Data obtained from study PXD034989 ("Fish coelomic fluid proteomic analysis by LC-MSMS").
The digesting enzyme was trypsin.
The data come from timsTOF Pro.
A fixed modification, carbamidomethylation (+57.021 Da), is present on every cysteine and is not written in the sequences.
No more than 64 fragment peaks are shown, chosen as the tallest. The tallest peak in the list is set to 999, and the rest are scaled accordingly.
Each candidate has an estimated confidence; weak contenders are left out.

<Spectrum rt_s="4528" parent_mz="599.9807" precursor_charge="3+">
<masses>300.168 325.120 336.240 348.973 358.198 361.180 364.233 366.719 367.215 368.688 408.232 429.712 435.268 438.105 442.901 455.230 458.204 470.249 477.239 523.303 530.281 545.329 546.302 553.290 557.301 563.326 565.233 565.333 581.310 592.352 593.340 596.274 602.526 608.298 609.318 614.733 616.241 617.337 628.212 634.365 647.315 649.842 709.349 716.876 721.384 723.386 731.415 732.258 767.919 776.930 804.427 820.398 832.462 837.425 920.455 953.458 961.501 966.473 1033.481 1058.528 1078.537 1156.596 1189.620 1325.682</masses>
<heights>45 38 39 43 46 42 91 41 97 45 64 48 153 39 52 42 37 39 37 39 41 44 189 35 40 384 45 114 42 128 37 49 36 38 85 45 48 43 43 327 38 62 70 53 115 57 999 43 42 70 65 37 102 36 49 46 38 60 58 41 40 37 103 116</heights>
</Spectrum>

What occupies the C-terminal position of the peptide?
Arginine (R)

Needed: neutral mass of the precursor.
1796.920 Da, which is the difference m/z − 1.00728 multiplied by 3.

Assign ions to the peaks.
y3 at 435.268; y4 at 563.326; y5 at 634.365; y6 at 731.415; y7 at 832.462; y8 at 961.501; y10 at 1189.620; y13(2+) at 776.930; b5 at 609.318; b7 at 837.425; b8 at 966.473; y4-NH3 at 546.302; y5-NH3 at 617.337; y9-H2O at 1058.528; y13-H2O(2+) at 767.919; b4-NH3 at 455.230; b7-NH3 at 820.398; int. LLH at 364.233

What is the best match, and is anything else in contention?
NMLLHLDETPAQFIR
How sure: 99%

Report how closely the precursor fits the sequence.
The calculated m/z comes out at 599.9821, for an error of -2.3 ppm.

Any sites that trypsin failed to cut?
No missed cleavages.

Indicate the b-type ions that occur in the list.
b5, b7 and b8.